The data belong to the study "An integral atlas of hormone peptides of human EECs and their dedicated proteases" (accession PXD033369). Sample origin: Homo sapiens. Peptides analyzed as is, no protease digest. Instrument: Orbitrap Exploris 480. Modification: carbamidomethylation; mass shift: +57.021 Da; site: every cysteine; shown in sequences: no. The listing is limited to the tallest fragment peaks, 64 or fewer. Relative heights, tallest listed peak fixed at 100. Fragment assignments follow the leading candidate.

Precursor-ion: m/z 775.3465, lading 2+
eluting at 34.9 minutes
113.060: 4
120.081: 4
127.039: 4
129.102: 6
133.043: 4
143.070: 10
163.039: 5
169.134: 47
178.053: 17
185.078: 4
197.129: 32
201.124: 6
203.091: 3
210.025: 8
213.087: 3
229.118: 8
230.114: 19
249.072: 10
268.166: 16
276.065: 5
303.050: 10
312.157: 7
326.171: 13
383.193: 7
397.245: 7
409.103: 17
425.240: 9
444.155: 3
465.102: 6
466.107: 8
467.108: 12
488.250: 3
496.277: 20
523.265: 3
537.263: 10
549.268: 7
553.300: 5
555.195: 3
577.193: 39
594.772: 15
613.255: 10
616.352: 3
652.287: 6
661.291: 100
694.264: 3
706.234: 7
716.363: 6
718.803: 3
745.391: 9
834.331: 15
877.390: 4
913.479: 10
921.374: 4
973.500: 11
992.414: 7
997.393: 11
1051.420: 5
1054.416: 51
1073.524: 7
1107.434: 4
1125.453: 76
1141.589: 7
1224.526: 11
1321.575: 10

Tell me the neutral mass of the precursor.
A neutral mass of 1548.678 Da follows from (m/z − 1.00728) × 2.

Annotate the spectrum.
249.072 y2, 409.103 y3, 577.193 y5, 706.234 y6, 834.331 y7, 997.393 y8, 1054.416 y9, 1125.453 y10, 1224.526 y11, 1321.575 y12, 661.291 y12(2+), 718.803 y13(2+), 229.118 b2, 326.171 b3, 425.240 b4, 496.277 b5, 553.300 b6, 716.363 b7, 973.500 b9, 1141.589 b11, 1107.434 y10-H2O, 652.287 y12-H2O(2+), 201.124 a2, 397.245 a4, 169.134 internal PV-CO, 197.129 internal PV, 213.087 internal DP, 268.166 internal PVA, 276.065 internal CD, 312.157 internal DPV, 383.193 internal DPVA, 444.155 internal PACD, 488.250 internal PVAGY, 133.043 immonium C(cam)

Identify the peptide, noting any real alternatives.
LDPVAGYKEPACDD
Posterior probability: 0.99
Competing matches: -

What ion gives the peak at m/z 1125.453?
The ion y10 gives the peak at m/z 1125.453; it corresponds to the last 10 residues (AGYKEPACDD), charge 1+.

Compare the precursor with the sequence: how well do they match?
theoretical_mz=775.3456; error=+1.2 ppm.